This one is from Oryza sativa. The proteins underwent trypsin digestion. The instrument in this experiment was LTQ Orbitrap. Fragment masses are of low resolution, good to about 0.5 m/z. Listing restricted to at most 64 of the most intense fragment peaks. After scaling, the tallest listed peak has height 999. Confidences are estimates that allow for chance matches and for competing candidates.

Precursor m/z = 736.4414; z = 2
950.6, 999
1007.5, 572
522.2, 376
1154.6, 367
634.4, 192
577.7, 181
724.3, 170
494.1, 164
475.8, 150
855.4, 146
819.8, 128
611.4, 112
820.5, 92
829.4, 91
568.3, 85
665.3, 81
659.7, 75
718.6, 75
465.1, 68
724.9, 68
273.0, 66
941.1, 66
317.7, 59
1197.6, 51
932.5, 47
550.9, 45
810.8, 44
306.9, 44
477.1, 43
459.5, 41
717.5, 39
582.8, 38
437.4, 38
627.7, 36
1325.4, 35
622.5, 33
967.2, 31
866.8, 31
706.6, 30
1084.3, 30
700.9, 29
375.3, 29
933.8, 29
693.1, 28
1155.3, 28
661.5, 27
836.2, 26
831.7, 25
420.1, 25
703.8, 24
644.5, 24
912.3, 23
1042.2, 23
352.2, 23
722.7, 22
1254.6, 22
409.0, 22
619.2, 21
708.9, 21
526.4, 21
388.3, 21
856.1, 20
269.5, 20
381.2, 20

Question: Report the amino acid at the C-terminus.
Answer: Lysine, symbol K.

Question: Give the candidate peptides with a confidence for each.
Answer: GFIFGPPIALALGAK
Conf.: 85%
Runners-up: GFIFGPPIALAIGAK, probability 15%

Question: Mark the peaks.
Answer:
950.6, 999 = y10
1007.5, 572 = y11
522.2, 376 = b5
1154.6, 367 = y12
634.4, 192 = y13(2+)
577.7, 181 = y12(2+)
724.3, 170 = ?
494.1, 164 = a5
475.8, 150 = y10(2+)
855.4, 146 = ?
819.8, 128 = ?
611.4, 112 = ?
820.5, 92 = ?
829.4, 91 = b8
568.3, 85 = ?
665.3, 81 = ?
659.7, 75 = ?
718.6, 75 = ?
465.1, 68 = b4
724.9, 68 = ?
273.0, 66 = ?
941.1, 66 = ?
317.7, 59 = ?
1197.6, 51 = b12
932.5, 47 = y10-H2O
550.9, 45 = ?
810.8, 44 = ?
306.9, 44 = ?
477.1, 43 = ?
459.5, 41 = ?
717.5, 39 = ?
582.8, 38 = ?
437.4, 38 = ?
627.7, 36 = ?
1325.4, 35 = ?
622.5, 33 = ?
967.2, 31 = ?
866.8, 31 = ?
706.6, 30 = ?
1084.3, 30 = ?
700.9, 29 = ?
375.3, 29 = ?
933.8, 29 = ?
693.1, 28 = ?
1155.3, 28 = ?
661.5, 27 = ?
836.2, 26 = ?
831.7, 25 = ?
420.1, 25 = ?
703.8, 24 = ?
644.5, 24 = ?
912.3, 23 = ?
1042.2, 23 = ?
352.2, 23 = ?
722.7, 22 = ?
1254.6, 22 = b13
409.0, 22 = ?
619.2, 21 = b6
708.9, 21 = ?
526.4, 21 = ?
388.3, 21 = ?
856.1, 20 = ?
269.5, 20 = ?
381.2, 20 = ?

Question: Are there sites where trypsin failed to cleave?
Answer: No.

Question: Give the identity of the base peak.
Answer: m/z 950.6 is y10: the last 10 residues (PPIALALGAK), charge 1+.

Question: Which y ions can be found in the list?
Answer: y10, y11, y12 and y13.

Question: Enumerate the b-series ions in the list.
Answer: b4, b5, b6, b8, b12 and b13.